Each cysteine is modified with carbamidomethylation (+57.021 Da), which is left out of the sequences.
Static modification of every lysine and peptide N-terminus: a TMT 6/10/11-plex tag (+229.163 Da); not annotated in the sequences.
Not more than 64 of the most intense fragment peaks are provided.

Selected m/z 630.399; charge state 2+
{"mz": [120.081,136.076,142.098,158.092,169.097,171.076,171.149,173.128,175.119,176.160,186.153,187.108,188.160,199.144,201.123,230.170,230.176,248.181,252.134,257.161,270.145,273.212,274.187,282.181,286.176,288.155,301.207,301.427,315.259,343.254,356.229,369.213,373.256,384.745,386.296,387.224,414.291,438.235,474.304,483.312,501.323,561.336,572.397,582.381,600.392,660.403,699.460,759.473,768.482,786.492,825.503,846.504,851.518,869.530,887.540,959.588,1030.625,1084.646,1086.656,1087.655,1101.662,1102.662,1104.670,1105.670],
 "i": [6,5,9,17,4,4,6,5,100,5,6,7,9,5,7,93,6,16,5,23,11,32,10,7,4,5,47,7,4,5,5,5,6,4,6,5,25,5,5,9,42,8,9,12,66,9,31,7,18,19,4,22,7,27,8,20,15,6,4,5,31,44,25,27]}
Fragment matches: 175.119 is y1 +R, 274.187 is y2 +V, 373.256 is y3 +V, 474.304 is y4 +T, 561.336 is y5 +S, 660.403 is y6 +V, 759.473 is y7 +V, 846.504 is y8 +S, 959.588 is y9 +L, 301.207 is b1 +A, 414.291 is b2 +L, 501.323 is b3 +S, 600.392 is b4 +V, 699.460 is b5 +V, 786.492 is b6 +S, 887.540 is b7 +T, 158.092 is y1-17, 257.161 is y2-17, 356.229 is y3-17, 483.312 is b3-18, 582.381 is b4-18, 768.482 is b6-18, 869.530 is b7-18, 273.212 is a1, 386.296 is a2, 572.397 is a4, 169.097 is internal-SV-18, 171.149 is internal-VV-28, 173.128 is internal-LS-28, 187.108 is internal-SV, 199.144 is internal-VV, 201.123 is internal-LS, 270.145 is internal-VST-18, 286.176 is internal-SVV, 288.155 is internal-VST, 387.224 is internal-VVST, 230.170 is cleaved tag
Best hit: ALSVVSTVVR
Assignment confidence: 99%
Calculated monoisotopic mass: 1258.7812 Da | Matched intensity: 73% | Bond coverage: 9 of 9 | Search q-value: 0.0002 | Organism: Mus musculus | Stretches of unproven order: none

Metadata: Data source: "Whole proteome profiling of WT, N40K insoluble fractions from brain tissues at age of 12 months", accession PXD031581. Source species: Mus musculus. The sample: run type: fraction series; material: hippocampus; time: 12 months of age; extract: RIPA-insoluble fraction (8 M urea, 2% SDS); tmt mix: wild type and N40K transgenic; fraction: 25. Protease for the digest: trypsin. The spectra come from Q Exactive HF, and fragmentation was by HCD.